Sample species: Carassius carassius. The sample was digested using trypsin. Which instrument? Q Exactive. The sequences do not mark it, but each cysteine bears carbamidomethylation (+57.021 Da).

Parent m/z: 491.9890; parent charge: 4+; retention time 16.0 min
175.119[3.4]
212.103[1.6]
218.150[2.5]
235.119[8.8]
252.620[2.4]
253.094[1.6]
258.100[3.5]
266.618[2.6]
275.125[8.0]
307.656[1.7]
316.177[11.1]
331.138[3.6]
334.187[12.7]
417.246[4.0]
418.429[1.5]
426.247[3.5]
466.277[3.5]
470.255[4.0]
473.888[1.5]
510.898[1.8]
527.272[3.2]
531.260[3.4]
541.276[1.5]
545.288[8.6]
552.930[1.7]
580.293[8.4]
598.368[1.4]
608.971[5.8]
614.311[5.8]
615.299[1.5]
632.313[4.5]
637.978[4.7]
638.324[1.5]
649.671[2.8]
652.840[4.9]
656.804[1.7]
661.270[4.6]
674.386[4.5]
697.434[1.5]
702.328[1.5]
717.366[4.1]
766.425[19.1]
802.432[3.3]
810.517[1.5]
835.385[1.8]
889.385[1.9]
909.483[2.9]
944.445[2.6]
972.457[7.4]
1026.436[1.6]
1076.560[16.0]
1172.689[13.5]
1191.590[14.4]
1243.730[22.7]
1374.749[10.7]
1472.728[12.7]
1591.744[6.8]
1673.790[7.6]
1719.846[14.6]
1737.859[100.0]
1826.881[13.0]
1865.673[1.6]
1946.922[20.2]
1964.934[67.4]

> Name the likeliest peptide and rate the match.
HHQEEIDHHQKEIER
Confidence: 99%

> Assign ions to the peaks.
175.119 y(1); 258.100 b(4)-NH3++; 266.618 b(4)++; 275.125 b(2); 331.138 b(5)++; 417.246 y(3); 470.255 y(7)++; 473.888 b(11)+++; 652.840 y(10)++; 661.270 b(5); 674.386 y(5); 717.366 y(11)++; 889.385 b(7); 1026.436 b(8); 1076.560 y(8); 1191.590 y(9); 1673.790 y(13)-NH3; 1964.934 prec

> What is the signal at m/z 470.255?
The peak at m/z 470.255 belongs to y(7)++, i.e. the last 7 residues (HQKEIER), charge 2+.